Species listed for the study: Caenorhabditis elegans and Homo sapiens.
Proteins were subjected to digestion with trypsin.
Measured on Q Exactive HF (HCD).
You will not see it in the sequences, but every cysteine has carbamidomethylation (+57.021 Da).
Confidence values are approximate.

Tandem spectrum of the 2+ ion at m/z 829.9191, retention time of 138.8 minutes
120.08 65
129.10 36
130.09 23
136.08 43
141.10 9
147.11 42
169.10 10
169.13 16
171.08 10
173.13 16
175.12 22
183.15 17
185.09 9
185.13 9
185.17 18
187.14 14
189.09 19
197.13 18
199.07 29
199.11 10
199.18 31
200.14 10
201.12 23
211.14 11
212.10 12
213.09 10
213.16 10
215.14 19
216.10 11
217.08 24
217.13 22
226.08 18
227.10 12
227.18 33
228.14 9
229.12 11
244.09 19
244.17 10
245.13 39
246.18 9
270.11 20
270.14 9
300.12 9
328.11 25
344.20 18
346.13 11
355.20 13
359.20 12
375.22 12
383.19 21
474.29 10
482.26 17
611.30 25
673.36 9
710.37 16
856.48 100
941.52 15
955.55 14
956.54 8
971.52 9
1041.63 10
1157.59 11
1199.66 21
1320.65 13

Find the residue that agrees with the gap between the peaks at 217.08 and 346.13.
Between the peaks lies a gap of 129.05, matching glutamate (E), for which the residue mass is 129.04.

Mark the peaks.
y1 147.11; y2 246.18; y3 375.22; y4 474.29; y8 856.48; y9 955.55; y11 1199.66; b2 217.08; b3 346.13; y1-H2O 129.10; y1-NH3 130.09; b2-H2O 199.07; b3-H2O 328.11; a2 189.09; int. PGD 270.11; int. PFV 344.20; int. PGDI 383.19; int. PGDIV 482.26; int. PGDIVE 611.30; F immonium 120.08

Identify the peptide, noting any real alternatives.
1. DTENPFVPGDIVEVK - 99%

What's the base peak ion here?
m/z 856.48: y8, the last 8 residues (PGDIVEVK), charge 1+.

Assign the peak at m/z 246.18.
Peak at m/z 246.18, assigned y2: the last 2 residues (VK), charge 1+.

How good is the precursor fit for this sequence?
By calculation the m/z is 829.9172, which means an error of +2.2 ppm.

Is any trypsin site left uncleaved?
No, none.